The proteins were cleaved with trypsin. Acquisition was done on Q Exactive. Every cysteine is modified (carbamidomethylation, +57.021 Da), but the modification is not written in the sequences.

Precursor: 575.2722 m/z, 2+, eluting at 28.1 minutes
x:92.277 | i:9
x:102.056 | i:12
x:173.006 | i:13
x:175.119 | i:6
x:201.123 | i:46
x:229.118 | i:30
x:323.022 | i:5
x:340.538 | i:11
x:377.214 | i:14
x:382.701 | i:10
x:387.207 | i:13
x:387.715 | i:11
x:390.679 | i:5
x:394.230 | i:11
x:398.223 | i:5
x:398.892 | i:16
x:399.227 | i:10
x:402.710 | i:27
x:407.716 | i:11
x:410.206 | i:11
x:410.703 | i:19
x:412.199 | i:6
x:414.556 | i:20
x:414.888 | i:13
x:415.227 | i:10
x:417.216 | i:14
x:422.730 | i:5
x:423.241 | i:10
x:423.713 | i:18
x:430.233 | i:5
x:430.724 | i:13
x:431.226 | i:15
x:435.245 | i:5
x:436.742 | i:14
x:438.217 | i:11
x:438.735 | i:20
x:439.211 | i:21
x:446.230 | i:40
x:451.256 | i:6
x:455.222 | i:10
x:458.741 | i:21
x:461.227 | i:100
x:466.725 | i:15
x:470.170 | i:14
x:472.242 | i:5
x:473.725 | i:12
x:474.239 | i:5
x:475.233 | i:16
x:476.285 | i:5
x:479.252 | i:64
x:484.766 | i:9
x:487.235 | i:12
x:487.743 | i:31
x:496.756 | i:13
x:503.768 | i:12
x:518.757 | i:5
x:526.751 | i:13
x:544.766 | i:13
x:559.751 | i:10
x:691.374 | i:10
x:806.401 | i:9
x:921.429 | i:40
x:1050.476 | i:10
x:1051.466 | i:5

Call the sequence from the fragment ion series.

For precursor m/z 575.2722 and charge 2+: neutral mass 1148.530 Da.

Starting from water plus a proton (19.018), the y series reads from the C-terminus:
y1 175.119: +156.101 = R
y3 377.214: +202.095 = a gap that fits A + M, or T + T (order open)
y4 476.285: +99.071 = V
y6 691.374: +215.089 = a gap that fits N + T, or Q + S (order open)
y7 806.401: +115.027 = D
y8 921.429: +115.028 = D
y9 1050.476: +129.047 = E
Delta (MH+ - last y): 99.06 = V

Sequence with mass gaps: VEDD[gap 215.089]V[gap 202.095]R.

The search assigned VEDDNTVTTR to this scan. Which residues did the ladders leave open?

215.089 Da is NT, whose residues add up to 215.091.
202.095 Da is TT, whose residues add up to 202.095.
The whole peptide comes to 1148.531 Da, against 1148.530 measured.

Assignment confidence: 99%
Fragment annotation: [(102.056, "immonium E"), (175.119, "y1"), (201.123, "a2"), (229.118, "b2"), (377.214, "y3"), (476.285, "y4"), (691.374, "y6"), (806.401, "y7"), (921.429, "y8"), (1050.476, "y9")]